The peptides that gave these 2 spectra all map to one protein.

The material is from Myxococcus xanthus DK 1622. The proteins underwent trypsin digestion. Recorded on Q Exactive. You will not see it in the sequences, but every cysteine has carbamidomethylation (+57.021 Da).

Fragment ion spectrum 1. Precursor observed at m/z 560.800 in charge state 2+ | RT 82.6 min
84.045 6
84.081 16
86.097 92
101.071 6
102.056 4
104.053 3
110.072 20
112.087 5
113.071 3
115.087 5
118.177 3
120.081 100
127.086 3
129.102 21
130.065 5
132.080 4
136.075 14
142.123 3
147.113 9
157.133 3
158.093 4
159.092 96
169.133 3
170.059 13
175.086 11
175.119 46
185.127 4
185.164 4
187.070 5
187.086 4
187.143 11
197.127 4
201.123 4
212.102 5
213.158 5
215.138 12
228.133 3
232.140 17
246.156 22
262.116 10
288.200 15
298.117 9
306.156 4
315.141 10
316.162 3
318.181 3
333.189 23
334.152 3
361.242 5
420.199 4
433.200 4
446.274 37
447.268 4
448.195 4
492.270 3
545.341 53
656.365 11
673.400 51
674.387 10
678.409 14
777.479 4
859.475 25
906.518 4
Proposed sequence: GGFWQVLTGR
How sure: high, 99%
Competing matches: none
Peak annotations:
84.045 6 imm(Q-NH3)
84.081 16 ?
86.097 92 imm(L/I)
101.071 6 imm(Q)
102.056 4 ?
104.053 3 ?
110.072 20 ?
112.087 5 imm(R-NH3)
113.071 3 ?
115.087 5 ?
118.177 3 ?
120.081 100 imm(F)
127.086 3 ?
129.102 21 ?
130.065 5 ?
132.080 4 ?
136.075 14 ?
142.123 3 ?
147.113 9 ?
157.133 3 ?
158.093 4 y1-NH3
159.092 96 imm(W)
169.133 3 ?
170.059 13 ?
175.086 11 ?
175.119 46 y1
185.127 4 ?
185.164 4 int VL-CO
187.070 5 ?
187.086 4 ?
187.143 11 int LT-CO
197.127 4 int LT-H2O
201.123 4 ?
212.102 5 ?
213.158 5 int VL
215.138 12 int LT
228.133 3 int QV
232.140 17 y2
246.156 22 ?
262.116 10 b3
288.200 15 ?
298.117 9 ?
306.156 4 ?
315.141 10 ?
316.162 3 y3-NH3
318.181 3 ?
333.189 23 y3
334.152 3 ?
361.242 5 ?
420.199 4 ?
433.200 4 ?
446.274 37 y4
447.268 4 ?
448.195 4 b4
492.270 3 ?
545.341 53 y5
656.365 11 y6-NH3
673.400 51 y6
674.387 10 ?
678.409 14 ?
777.479 4 ?
859.475 25 y7
906.518 4 ?

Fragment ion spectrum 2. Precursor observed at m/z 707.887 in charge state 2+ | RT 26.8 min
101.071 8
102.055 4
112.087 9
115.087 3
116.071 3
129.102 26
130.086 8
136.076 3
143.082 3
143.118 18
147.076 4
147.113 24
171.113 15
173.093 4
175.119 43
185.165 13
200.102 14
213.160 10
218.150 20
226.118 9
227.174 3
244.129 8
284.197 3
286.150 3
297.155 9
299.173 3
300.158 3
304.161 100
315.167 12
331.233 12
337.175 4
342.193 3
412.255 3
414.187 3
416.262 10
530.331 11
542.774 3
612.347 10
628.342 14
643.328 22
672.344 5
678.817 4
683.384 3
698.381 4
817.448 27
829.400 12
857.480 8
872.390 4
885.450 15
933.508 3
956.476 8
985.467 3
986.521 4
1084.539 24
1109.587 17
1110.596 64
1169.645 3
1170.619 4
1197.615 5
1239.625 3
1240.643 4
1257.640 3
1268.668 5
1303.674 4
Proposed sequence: RENIVASDAQLAK
How sure: high, 99%
Competing matches: none
Peak annotations:
101.071 8 imm(Q)
102.055 4 imm(E)
112.087 9 imm(R-NH3)
115.087 3 ?
116.071 3 ?
129.102 26 y1-H2O
130.086 8 y1-NH3
136.076 3 ?
143.082 3 ?
143.118 18 ?
147.076 4 ?
147.113 24 y1
171.113 15 ?
173.093 4 ?
175.119 43 ?
185.165 13 ?
200.102 14 ?
213.160 10 ?
218.150 20 y2
226.118 9 ?
227.174 3 ?
244.129 8 ?
284.197 3 int IVA
286.150 3 b2
297.155 9 ?
299.173 3 ?
300.158 3 ?
304.161 100 ?
315.167 12 ?
331.233 12 y3
337.175 4 ?
342.193 3 b6²⁺
412.255 3 ?
414.187 3 ?
416.262 10 ?
530.331 11 y5
542.774 3 b10²⁺
612.347 10 b5
628.342 14 ?
643.328 22 ?
672.344 5 ?
678.817 4 ?
683.384 3 b6
698.381 4 ?
817.448 27 ?
829.400 12 ?
857.480 8 ?
872.390 4 ?
885.450 15 b8
933.508 3 ?
956.476 8 b9
985.467 3 ?
986.521 4 ?
1084.539 24 b10
1109.587 17 ?
1110.596 64 ?
1169.645 3 ?
1170.619 4 ?
1197.615 5 b11
1239.625 3 ?
1240.643 4 y12-H2O
1257.640 3 ?
1268.668 5 b12
1303.674 4 ?

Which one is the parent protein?
Octanoyltransferase (lipB, Q9X6X4).

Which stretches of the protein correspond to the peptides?
RENIVASDAQLAK (54-66), GGFWQVLTGR (253-262).

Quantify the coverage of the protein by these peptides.
They account for 23 of the protein's 357 residues (6%).